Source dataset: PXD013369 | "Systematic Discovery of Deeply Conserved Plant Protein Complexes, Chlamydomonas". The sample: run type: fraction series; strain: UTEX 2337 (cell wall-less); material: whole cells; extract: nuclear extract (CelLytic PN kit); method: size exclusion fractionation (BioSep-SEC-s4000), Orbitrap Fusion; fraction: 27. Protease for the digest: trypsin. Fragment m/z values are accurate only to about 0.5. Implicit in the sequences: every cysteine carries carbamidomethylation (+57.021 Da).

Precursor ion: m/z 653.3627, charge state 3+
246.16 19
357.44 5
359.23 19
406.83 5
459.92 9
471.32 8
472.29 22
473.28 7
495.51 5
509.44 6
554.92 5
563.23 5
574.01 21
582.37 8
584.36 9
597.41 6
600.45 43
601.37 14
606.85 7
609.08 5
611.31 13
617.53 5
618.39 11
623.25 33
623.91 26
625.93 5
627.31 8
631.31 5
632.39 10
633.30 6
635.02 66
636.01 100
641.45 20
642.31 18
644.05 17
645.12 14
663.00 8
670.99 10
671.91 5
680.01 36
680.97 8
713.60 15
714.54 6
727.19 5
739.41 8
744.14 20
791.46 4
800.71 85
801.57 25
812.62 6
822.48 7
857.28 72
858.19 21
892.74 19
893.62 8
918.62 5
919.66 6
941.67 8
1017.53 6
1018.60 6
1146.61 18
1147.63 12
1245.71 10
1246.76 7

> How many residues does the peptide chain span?
Residue count: 17.

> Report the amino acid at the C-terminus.
It is arginine (R).

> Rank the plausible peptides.
APFYLNDPVEVLQLLAR, probability 99%

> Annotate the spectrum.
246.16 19 y2
357.44 5 y6²⁺
359.23 19 y3
406.83 5 y7²⁺
459.92 9 b8²⁺
471.32 8 y8²⁺
472.29 22 y4
473.28 7 y4 iso1
495.51 5 ?
509.44 6 b9²⁺
554.92 5 ?
563.23 5 ?
574.01 21 b10²⁺
582.37 8 y5-H2O
584.36 9 ?
597.41 6 ?
600.45 43 y5
601.37 14 y5 iso1
606.85 7 ?
609.08 5 ?
611.31 13 ?
617.53 5 ?
618.39 11 ?
623.25 33 b11²⁺
623.91 26 ?
625.93 5 ?
627.31 8 y11²⁺
631.31 5 ?
632.39 10 ?
633.30 6 ?
635.02 66 ?
636.01 100 ?
641.45 20 ?
642.31 18 ?
644.05 17 ?
645.12 14 ?
663.00 8 ?
670.99 10 b12-H2O²⁺
671.91 5 ?
680.01 36 b12²⁺
680.97 8 ?
713.60 15 y6
714.54 6 y6 iso1
727.19 5 ?
739.41 8 ?
744.14 20 b13²⁺
791.46 4 b14-H2O²⁺
800.71 85 b14²⁺
801.57 25 ?
812.62 6 y7
822.48 7 ?
857.28 72 b15²⁺
858.19 21 ?
892.74 19 b16²⁺
893.62 8 ?
918.62 5 ?
919.66 6 ?
941.67 8 y8
1017.53 6 b9
1018.60 6 ?
1146.61 18 b10
1147.63 12 b10 iso1
1245.71 10 b11
1246.76 7 b11 iso1

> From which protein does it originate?
Uncharacterized protein (CHLRE_06g278221v5, A0A2K3DP79), residues 884 to 900.

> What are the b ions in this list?
b8, b9, b10, b11, b12, b13, b14, b15 and b16.

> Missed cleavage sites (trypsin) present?
The peptide contains none.